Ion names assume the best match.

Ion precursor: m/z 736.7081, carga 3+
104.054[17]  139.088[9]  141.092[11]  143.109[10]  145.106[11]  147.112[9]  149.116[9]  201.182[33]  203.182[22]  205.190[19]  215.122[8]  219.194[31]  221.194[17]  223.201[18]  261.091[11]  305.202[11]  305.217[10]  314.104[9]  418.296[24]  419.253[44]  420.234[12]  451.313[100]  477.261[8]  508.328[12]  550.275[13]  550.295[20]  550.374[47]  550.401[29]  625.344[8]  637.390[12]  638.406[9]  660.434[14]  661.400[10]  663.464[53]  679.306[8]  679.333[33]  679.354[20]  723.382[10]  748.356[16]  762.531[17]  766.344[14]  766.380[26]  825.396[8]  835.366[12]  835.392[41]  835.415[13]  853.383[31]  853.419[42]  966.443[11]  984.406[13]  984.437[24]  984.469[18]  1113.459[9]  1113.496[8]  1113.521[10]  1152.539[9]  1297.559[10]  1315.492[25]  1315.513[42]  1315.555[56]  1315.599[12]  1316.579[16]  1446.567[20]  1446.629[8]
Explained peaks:
451.313  y1
550.374  y2
663.464  y3
762.531  y4
419.253  b1
550.295  b2
679.333  b3
766.380  b4
853.419  b5
984.437  b6
1113.496  b7
1315.555  b9
1446.567  b10
748.356  b4-18
835.392  b5-18
966.443  b6-18
1297.559  b9-18
104.054  immonium M
Shortlist:
#1 [iTRAQ8plex]-NMESSMESDMVLVK[iTRAQ8plex], probability 99%
Formula: C78[13C]14H158N22[15N]2O31S3 | Calculated monoisotopic mass: 2207.1097 Da | Precursor mass error: -3.3 ppm | From protein: Microtubule-associated protein (MAP4, A0ABI8AQJ9) | Protein positions: 294-307 | Taxon: Felis catus | Measured neutral mass: 2207.102 Da

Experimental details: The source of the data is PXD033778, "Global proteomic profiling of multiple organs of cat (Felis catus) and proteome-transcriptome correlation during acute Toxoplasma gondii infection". The sample was obtained from Felis catus. Recorded for this sample: time: 7 days post-infection. Digestion enzyme: trypsin. For these measurements the instrument was TripleTOF 5600.